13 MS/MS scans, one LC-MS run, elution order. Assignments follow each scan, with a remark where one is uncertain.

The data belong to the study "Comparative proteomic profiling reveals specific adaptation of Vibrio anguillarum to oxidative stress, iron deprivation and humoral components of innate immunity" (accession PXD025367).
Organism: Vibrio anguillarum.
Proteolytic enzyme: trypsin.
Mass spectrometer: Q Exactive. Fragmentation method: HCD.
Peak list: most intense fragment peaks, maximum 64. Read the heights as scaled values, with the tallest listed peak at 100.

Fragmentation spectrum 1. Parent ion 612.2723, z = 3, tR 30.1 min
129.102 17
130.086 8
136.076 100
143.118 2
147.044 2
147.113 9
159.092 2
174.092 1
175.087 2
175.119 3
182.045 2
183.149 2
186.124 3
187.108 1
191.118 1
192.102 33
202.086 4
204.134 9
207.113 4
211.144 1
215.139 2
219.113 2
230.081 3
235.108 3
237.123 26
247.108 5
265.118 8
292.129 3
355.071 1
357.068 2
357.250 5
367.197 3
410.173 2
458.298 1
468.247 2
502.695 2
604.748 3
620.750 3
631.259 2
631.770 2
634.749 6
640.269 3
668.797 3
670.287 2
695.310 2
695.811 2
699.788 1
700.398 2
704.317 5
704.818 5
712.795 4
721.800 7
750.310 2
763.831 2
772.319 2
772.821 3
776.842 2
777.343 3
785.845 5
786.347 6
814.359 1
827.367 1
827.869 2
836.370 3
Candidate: YTYAGIGGNFGEVTYGK with a calcium ion in place of two protons (+37.947 Da) (unlocalised), probability 0.90
Neutral mass: 1833.795 Da
Fragment annotation: 129.102 y(1)-18, 130.086 y(1)-17, 136.076 imm Y, 147.113 y(1), 186.124 y(2)-18, 187.108 y(2)-17, 204.134 y(2), 207.113 internal-YA-28, 235.108 internal-YA, 237.123 a(2), 247.108 b(2)-18, 265.118 b(2), 292.129 internal-YAG, 367.197 y(3), 410.173 b(3)-18, 468.247 y(4), 631.770 y(12)-17^2, 668.797 y(13)^2, 695.310 y(14)-18^2, 695.811 y(14)-18^2+i, 704.317 y(14)^2, 704.818 y(14)^2+i, 776.842 y(15)-18^2, 777.343 y(15)-18^2+i, 785.845 y(15)^2, 786.347 y(15)^2+i, 827.367 y(16)-18^2, 827.869 y(16)-18^2+i, 836.370 y(16)^2

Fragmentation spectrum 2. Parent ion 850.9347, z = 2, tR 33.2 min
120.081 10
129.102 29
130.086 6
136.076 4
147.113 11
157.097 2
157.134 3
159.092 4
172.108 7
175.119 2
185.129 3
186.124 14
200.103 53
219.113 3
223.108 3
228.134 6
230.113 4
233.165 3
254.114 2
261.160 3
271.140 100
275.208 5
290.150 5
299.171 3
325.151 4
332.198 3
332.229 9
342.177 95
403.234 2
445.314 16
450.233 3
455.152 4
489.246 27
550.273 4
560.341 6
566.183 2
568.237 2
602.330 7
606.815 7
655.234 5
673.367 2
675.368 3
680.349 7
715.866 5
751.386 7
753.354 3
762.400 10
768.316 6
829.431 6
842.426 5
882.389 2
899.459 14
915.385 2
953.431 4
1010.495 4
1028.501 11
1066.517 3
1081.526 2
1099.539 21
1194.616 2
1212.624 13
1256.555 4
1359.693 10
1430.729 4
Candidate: [Carbamyl]-GVAAFLAEHSDDLGKK, probability 0.90
Formula: C74H117N21O25
Theoretical neutral mass: 1699.8529 Da
Taxon: Vibrio anguillarum
Neutral mass: 1699.855 Da
Fragment annotation: 120.081 imm F, 129.102 y(1)-18, 130.086 y(1)-17, 147.113 y(1), 157.134 internal-LA-28, 172.108 a(2), 185.129 internal-LA, 186.124 internal-GK, 200.103 b(2), 219.113 internal-AF, 233.165 internal-FL-28, 261.160 internal-FL, 271.140 b(3), 275.208 y(2), 290.150 internal-AAF, 332.198 internal-AFL, 332.229 y(3), 342.177 b(4), 403.234 internal-AAFL, 445.314 y(4), 450.233 y(8)^2, 455.152 internal-HSDD, 489.246 b(5), 550.273 y(10)^2, 560.341 y(5), 602.330 b(6), 606.815 y(11)^2, 673.367 b(7), 675.368 y(6), 680.349 y(12)^2, 715.866 y(13)^2, 751.386 y(14)^2, 762.400 y(7), 842.426 parent-17^2, 899.459 y(8), 1010.495 y(9)-18, 1028.501 y(9), 1081.526 y(10)-18, 1099.539 y(10), 1194.616 y(11)-18, 1212.624 y(11), 1256.555 b(12), 1359.693 y(12), 1430.729 y(13)

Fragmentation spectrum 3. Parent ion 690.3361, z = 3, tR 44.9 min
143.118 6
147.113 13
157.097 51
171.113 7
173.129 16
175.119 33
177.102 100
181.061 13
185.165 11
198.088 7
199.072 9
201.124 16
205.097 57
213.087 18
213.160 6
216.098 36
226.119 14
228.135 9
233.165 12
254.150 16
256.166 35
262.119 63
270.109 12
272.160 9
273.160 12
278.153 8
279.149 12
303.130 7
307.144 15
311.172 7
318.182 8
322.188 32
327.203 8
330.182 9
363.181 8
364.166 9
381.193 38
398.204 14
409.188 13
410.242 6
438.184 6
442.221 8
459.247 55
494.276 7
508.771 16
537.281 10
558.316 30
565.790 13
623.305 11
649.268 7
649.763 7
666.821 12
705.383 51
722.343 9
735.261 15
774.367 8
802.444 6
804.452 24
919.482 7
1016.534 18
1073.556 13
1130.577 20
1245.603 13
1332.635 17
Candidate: GFGFISQSN[Deamidated]GGPDVFVHFR, probability 0.99
Formula: C96H133N25O27
Theoretical neutral mass: 2067.9803 Da
Taxon: Vibrio anguillarum
Neutral mass: 2067.986 Da
Fragment annotation: 173.129 internal-IS-28, 175.119 y(1), 177.102 a(2), 198.088 internal-SQ-18, 201.124 internal-IS, 205.097 b(2), 213.087 internal-PD, 216.098 internal-SQ, 262.119 b(3), 270.109 internal-GPD, 303.130 internal-SQS, 318.182 internal-GFI, 322.188 y(2), 381.193 a(4), 409.188 b(4), 442.221 y(3)-17, 459.247 y(3), 508.771 y(8)^2, 537.281 y(9)^2, 558.316 y(4), 565.790 y(10)^2, 623.305 y(11)^2, 666.821 y(12)^2, 705.383 y(5), 722.343 y(13)-17^2, 774.367 y(14)^2, 804.452 y(6), 919.482 y(7), 1016.534 y(8), 1073.556 y(9), 1130.577 y(10), 1245.603 y(11), 1332.635 y(12)

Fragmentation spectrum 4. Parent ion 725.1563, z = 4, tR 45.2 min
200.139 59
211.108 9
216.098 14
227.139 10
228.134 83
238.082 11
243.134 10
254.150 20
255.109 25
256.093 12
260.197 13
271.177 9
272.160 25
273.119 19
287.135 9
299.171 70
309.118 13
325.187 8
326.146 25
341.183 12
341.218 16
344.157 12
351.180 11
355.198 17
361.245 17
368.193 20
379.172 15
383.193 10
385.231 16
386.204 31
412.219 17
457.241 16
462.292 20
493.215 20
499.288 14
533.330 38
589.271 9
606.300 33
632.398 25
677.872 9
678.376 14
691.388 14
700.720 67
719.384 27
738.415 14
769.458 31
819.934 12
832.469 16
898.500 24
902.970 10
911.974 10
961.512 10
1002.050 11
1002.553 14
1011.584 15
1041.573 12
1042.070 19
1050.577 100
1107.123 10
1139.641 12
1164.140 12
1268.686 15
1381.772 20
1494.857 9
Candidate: IGQSAINLPSGHNLILEQLEHVATTIK via the M+1 peak, probability 0.99
Formula: C128H214N36O40
Theoretical neutral mass: 2895.5818 Da
Neutral mass: 2896.596 Da (M+1 peak)
Fragment annotation: 200.139 internal-IN-28, 216.098 internal-QS, 228.134 internal-IN, 243.134 internal-LE, 254.150 internal-SAI-18, 255.109 internal-GQS-18, 260.197 y(2), 271.177 a(3), 272.160 internal-SAI, 273.119 internal-GQS, 287.135 internal-QSA, 299.171 b(3), 325.187 internal-NLP, 341.218 internal-INL, 344.157 internal-GQSA, 355.198 internal-LPSG, 361.245 y(3), 368.193 b(4)-18, 379.172 internal-PSGH, 385.231 y(7)^2, 386.204 b(4), 412.219 internal-NLPS, 457.241 b(5), 462.292 y(4), 493.215 internal-PSGHN, 533.330 y(5), 606.300 internal-PSGHNL, 632.398 y(6), 691.388 y(12)^2, 700.720 y(19)^3, 738.415 y(20)^3, 769.458 y(7), 898.500 y(8), 1002.050 y(18)^2, 1002.553 y(18)^2+i, 1011.584 y(9), 1041.573 y(19)-18^2, 1042.070 y(19)-17^2, 1050.577 y(19)^2, 1107.123 y(20)^2, 1139.641 y(10), 1164.140 y(21)^2, 1268.686 y(11), 1381.772 y(12), 1494.857 y(13)

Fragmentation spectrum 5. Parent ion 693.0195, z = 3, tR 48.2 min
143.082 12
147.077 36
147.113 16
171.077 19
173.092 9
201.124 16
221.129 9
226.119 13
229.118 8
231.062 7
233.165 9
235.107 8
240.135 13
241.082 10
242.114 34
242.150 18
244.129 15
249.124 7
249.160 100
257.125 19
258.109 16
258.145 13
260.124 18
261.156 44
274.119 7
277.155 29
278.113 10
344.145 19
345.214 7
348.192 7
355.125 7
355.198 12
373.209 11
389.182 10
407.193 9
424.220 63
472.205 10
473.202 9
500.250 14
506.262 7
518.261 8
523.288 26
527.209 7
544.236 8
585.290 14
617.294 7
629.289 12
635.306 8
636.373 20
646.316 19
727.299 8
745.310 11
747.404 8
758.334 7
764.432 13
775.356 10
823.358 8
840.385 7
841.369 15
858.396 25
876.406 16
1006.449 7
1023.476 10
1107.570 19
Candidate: YLSTALFSGLFTEKENQQ via the M+1 peak, probability 0.90
Formula: C94H142N22O31
Theoretical neutral mass: 2075.0211 Da
Taxon: Vibrio anguillarum
Neutral mass: 2076.037 Da (M+1 peak)
Fragment annotation: 147.077 y(1), 240.135 internal-SGL-18, 242.114 internal-STA-18, 249.160 a(2), 257.125 y(2)-18, 258.109 y(2)-17, 258.145 internal-SGL, 260.124 internal-STA, 277.155 b(2), 348.192 internal-LFS, 373.209 internal-LSTA, 389.182 y(3), 500.250 internal-KENQ, 506.262 internal-FTEK, 518.261 b(5)-18, 629.289 y(5)-17, 646.316 y(5), 758.334 y(6)-17, 775.356 y(6), 858.396 y(7)-18, 876.406 y(7), 1006.449 y(8)-17, 1023.476 y(8)

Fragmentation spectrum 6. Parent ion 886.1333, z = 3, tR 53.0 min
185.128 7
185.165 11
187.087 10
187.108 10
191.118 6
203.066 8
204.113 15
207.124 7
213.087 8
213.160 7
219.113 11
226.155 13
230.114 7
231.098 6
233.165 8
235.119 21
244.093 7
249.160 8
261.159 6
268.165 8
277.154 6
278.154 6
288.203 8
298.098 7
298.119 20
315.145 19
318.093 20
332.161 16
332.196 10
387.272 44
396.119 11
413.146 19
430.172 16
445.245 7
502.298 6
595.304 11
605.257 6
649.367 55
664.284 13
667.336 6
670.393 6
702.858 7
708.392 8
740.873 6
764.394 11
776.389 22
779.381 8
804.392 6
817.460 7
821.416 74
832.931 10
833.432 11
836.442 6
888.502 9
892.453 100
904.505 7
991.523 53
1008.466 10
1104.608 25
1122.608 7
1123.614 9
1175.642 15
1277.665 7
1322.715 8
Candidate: WQDPHPKPAYLFALVAGDFDVLR via the M+1 peak, probability 0.99
Formula: C127H183N31O32
Theoretical neutral mass: 2654.3645 Da
Neutral mass: 2655.378 Da (M+1 peak)
Fragment annotation: 185.128 internal-AL, 185.165 internal-LV-28, 191.118 internal-FA-28, 207.124 internal-PH-28, 213.087 internal-DP, 213.160 internal-LV, 219.113 internal-FA, 226.155 internal-PK, 233.165 internal-LF-28, 235.119 internal-PH, 244.093 internal-QD, 249.160 internal-YL-28, 261.159 internal-LF, 277.154 internal-YL, 288.203 y(2), 298.119 b(2)-17, 315.145 b(2), 332.161 internal-PAY, 332.196 internal-LFA, 387.272 y(3), 413.146 b(3)-17, 430.172 b(3), 445.245 internal-PAYL, 502.298 y(4), 649.367 y(5), 664.284 b(5), 667.336 b(11)^2, 670.393 internal-PKPAYL, 740.873 b(12)^2, 764.394 y(6), 776.389 b(13)^2, 804.392 y(7)-17, 821.416 y(7), 832.931 b(14)^2, 833.432 b(14)^2+i, 892.453 y(8), 991.523 y(9), 1104.608 y(10), 1175.642 y(11), 1322.715 y(12)

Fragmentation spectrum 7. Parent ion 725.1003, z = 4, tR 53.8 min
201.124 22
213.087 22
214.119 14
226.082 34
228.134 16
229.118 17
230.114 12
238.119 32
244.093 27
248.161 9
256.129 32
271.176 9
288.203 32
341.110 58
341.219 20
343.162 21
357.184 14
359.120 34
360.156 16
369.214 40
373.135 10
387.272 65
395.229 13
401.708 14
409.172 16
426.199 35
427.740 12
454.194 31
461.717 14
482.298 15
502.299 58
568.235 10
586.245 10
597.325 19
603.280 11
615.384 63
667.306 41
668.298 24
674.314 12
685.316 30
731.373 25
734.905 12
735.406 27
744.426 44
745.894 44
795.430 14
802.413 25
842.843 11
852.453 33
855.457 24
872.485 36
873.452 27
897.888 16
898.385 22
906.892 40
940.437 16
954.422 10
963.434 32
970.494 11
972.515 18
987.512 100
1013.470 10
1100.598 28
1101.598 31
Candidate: KAPDFTAAAVLGNGEIVDSFNFAEFTK and a calcium ion in place of two protons (+37.947 Da), position not fixed by the fragments, probability 0.40
Neutral mass: 2896.372 Da
Fragment annotation: 248.161 y(2), 357.184 b(7)-18^2, 395.229 y(3), 401.708 b(8)^2, 603.280 y(10)^2, 731.373 b(7), 802.413 b(8), 873.452 b(9), 897.888 y(16)-18^2, 898.385 y(16)-17^2, 906.892 y(16)^2, 954.422 y(17)-18^2, 963.434 y(17)^2, 972.515 b(10)

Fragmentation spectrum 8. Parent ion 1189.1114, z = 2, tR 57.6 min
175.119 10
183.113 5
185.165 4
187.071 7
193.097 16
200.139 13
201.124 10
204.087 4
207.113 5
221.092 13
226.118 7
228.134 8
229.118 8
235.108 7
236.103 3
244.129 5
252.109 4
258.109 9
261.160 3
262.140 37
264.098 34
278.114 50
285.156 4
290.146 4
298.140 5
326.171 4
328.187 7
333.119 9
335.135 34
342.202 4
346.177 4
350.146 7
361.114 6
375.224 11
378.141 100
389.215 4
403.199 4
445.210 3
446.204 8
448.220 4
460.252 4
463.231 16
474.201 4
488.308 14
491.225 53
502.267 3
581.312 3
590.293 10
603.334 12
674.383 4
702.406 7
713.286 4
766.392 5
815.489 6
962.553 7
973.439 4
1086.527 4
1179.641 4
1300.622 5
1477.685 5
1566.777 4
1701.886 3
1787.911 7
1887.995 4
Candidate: [Carbamyl]-GYNIVSGSTENHLFLVDLIDK, probability 0.90
Formula: C106H165N27O35
Theoretical neutral mass: 2376.1961 Da
Taxon: Vibrio anguillarum
Neutral mass: 2376.208 Da
Fragment annotation: 200.139 internal-NI-28, 201.124 internal-DL-28, 228.134 internal-NI, 229.118 internal-DL, 236.103 a(2), 244.129 y(2)-18, 252.109 internal-NH, 261.160 internal-LF, 262.140 y(2), 264.098 b(2), 278.114 internal-YN, 328.187 internal-LVD, 342.202 internal-DLI, 350.146 a(3), 361.114 b(3)-17, 375.224 y(3), 378.141 b(3), 463.231 a(4), 474.201 b(4)-17, 488.308 y(4), 491.225 b(4), 590.293 b(5), 603.334 y(5), 702.406 y(6), 815.489 y(7), 962.553 y(8), 1787.911 y(16)

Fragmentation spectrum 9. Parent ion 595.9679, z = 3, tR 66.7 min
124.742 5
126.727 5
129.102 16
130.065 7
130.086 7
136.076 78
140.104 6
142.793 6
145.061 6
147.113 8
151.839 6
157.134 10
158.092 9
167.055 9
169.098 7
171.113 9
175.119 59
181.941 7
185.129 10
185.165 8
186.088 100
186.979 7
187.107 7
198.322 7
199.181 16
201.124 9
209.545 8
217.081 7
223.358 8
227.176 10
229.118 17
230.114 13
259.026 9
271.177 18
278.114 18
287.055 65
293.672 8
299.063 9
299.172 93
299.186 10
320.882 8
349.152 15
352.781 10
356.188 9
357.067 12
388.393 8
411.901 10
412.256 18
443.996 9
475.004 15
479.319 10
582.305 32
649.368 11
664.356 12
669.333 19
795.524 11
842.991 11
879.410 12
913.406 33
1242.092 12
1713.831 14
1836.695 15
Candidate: [Carbamyl]-AALLYNAIDESPFYR, probability 0.90
Formula: C82H120N20O25
Theoretical neutral mass: 1784.8733 Da
Taxon: Vibrio anguillarum
Neutral mass: 1784.882 Da
Fragment annotation: 136.076 imm Y, 157.134 internal-AL-28, 158.092 a(2), 175.119 y(1), 185.129 internal-AL, 186.088 b(2), 199.181 internal-LL-28, 201.124 internal-ID-28, 217.081 internal-ES, 227.176 internal-LL, 229.118 internal-ID, 271.177 a(3), 278.114 internal-YN, 299.172 b(3), 349.152 internal-YNA, 412.256 b(4), 582.305 y(4), 669.333 y(5), 913.406 y(7)

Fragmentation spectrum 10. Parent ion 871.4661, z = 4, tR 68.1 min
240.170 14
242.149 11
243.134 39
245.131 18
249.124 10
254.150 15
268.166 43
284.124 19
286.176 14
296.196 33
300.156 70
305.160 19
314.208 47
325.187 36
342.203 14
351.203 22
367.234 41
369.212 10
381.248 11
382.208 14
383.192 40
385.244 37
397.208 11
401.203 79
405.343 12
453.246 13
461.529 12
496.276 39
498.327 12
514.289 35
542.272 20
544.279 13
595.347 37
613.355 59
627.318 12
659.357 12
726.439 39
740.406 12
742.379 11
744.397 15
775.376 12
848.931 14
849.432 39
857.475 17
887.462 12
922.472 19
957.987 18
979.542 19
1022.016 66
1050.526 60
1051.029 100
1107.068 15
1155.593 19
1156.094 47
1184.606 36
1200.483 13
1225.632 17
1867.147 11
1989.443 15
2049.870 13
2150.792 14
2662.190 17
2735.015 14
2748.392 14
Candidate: IVTALDIM[Oxidation]LEGPLGGAAFNNEFGRPNLLGYFR via the M+1 peak, probability 0.90
Formula: C159H245N41O45S
Theoretical neutral mass: 3480.7864 Da
Taxon: Vibrio anguillarum
Neutral mass: 3481.835 Da (M+1 peak)
Fragment annotation: 268.166 internal-GPL, 284.124 internal-EGP, 286.176 internal-TAL, 296.196 b(3)-18, 300.156 internal-ALD, 305.160 y(2)-17, 314.208 b(3), 325.187 internal-PNL, 342.203 internal-LDI, 367.234 b(4)-18, 385.244 b(4), 397.208 internal-LEGP, 401.203 internal-TALD, 498.327 b(5), 542.272 y(4), 595.347 b(6)-18, 613.355 b(6), 726.439 b(7), 848.931 y(14)^2, 849.432 y(14)^2+i, 922.472 y(15)^2, 957.987 y(16)^2, 979.542 y(8), 1022.016 y(18)^2, 1050.526 y(19)^2, 1051.029 y(19)^2+i, 1107.068 y(20)^2, 1155.593 y(21)^2, 1156.094 y(21)^2+i

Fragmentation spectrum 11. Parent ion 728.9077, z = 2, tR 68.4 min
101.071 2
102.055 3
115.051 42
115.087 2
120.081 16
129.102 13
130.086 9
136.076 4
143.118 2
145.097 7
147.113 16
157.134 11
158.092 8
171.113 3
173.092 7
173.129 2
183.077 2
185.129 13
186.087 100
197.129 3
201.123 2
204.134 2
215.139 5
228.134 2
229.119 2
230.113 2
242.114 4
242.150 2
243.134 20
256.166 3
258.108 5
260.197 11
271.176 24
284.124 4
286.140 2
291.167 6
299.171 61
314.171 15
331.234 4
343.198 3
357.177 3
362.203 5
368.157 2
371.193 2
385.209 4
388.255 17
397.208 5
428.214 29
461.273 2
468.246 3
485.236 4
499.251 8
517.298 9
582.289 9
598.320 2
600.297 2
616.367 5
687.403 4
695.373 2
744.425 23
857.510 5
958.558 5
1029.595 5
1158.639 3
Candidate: [Carbamyl]-AALEATLGAVEGALK, probability 0.90
Formula: C63H109N17O22
Theoretical neutral mass: 1455.7933 Da
Taxon: Vibrio anguillarum
Neutral mass: 1455.801 Da
Fragment annotation: 102.055 imm E, 115.051 b(1), 129.102 y(1)-18, 130.086 y(1)-17, 143.118 internal-LG-28, 145.097 internal-AT-28, 147.113 y(1), 157.134 internal-AL-28, 158.092 a(2), 171.113 internal-LG, 173.092 internal-AT, 185.129 internal-AL, 186.087 b(2), 197.129 internal-TL-18, 201.123 internal-VE-28, 215.139 internal-TL, 228.134 internal-GAV, 229.119 internal-VE, 242.150 internal-LGA, 243.134 internal-LE, 258.108 internal-EGA, 260.197 y(2), 271.176 a(3), 286.140 internal-VEG, 299.171 b(3), 314.171 internal-ALE, 331.234 y(3), 343.198 internal-ATLG, 357.177 internal-GAVE, 371.193 internal-EGAL, 385.209 internal-ALEA, 388.255 y(4), 428.214 b(4), 499.251 b(5), 517.298 y(5), 582.289 b(6)-18, 600.297 b(6), 616.367 y(6), 687.403 y(7), 695.373 b(7)-18, 744.425 y(8), 857.510 y(9), 958.558 y(10), 1029.595 y(11), 1158.639 y(12)

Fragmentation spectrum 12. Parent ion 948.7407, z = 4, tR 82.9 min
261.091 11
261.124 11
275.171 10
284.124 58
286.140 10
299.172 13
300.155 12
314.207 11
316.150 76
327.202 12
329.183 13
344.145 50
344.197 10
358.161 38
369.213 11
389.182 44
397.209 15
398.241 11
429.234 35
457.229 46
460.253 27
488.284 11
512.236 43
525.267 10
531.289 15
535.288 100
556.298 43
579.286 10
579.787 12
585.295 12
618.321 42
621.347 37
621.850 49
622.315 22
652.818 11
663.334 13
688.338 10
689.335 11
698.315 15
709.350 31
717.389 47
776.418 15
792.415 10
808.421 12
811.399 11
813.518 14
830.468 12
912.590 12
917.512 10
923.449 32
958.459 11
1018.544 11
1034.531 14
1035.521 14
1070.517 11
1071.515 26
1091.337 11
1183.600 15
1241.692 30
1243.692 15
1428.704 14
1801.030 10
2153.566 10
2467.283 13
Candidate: VDELVINALNASAQLPADIDWLSSALFDVSSPYQK via the M+2 peak, probability 0.85
Formula: C171H265N41O56
Theoretical neutral mass: 3788.9149 Da
Taxon: Vibrio anguillarum
Neutral mass: 3790.934 Da (M+2 peak)
Fragment annotation: 275.171 y(2), 284.124 internal-PAD, 299.172 internal-INA, 300.155 internal-ADI, 316.150 a(3), 327.202 internal-VIN, 344.145 b(3), 358.161 internal-DEL, 389.182 internal-PYQ, 397.209 internal-LPAD, 398.241 internal-VINA, 429.234 a(4), 457.229 b(4), 512.236 internal-PADID, 535.288 y(4), 556.298 b(5), 622.315 y(5), 698.315 internal-PADIDW, 709.350 y(6), 808.421 y(7), 923.449 y(8), 1070.517 y(9), 1071.515 y(19)^2, 1183.600 y(10), 1428.704 y(13)

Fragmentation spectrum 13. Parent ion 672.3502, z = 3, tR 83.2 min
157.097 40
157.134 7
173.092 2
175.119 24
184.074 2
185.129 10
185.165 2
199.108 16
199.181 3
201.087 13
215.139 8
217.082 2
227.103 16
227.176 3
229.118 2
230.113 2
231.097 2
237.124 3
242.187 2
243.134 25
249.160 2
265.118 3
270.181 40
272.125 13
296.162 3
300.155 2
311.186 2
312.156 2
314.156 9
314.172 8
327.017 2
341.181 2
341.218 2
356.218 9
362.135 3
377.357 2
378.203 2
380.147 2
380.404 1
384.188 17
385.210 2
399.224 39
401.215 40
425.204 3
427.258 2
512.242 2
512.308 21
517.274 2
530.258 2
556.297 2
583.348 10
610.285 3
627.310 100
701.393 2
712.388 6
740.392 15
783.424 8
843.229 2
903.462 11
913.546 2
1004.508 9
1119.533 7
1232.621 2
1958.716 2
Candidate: [Carbamyl]-IIELAEALDTYIPEPER, probability 0.90
Formula: C90H143N21O31
Theoretical neutral mass: 2014.0259 Da
Taxon: Vibrio anguillarum
Neutral mass: 2014.029 Da
Fragment annotation: 157.097 b(1), 157.134 internal-LA-28, 173.092 internal-AE-28, 175.119 y(1), 185.129 internal-LA, 199.108 internal-PE-28, 201.087 internal-AE, 215.139 internal-IE-28, 217.082 internal-DT, 227.103 internal-PE, 229.118 internal-LD, 237.124 internal-TY-28, 242.187 a(2), 243.134 internal-IE, 265.118 internal-TY, 270.181 b(2), 272.125 internal-AEA, 296.162 internal-ELA-18, 300.155 internal-ALD, 314.156 y(5)^2, 314.172 internal-ELA, 356.218 internal-IEL, 362.135 internal-DTY-18, 378.203 internal-TYI, 380.147 internal-DTY, 384.188 y(3)-17, 385.210 internal-LAEA, 399.224 b(3), 401.215 y(3), 427.258 internal-IELA, 512.242 y(4)-18, 512.308 b(4), 530.258 y(4), 583.348 b(5), 610.285 y(5)-17, 627.310 y(5), 712.388 b(6), 740.392 y(6), 783.424 b(7), 903.462 y(7), 1004.508 y(8), 1119.533 y(9), 1232.621 y(10)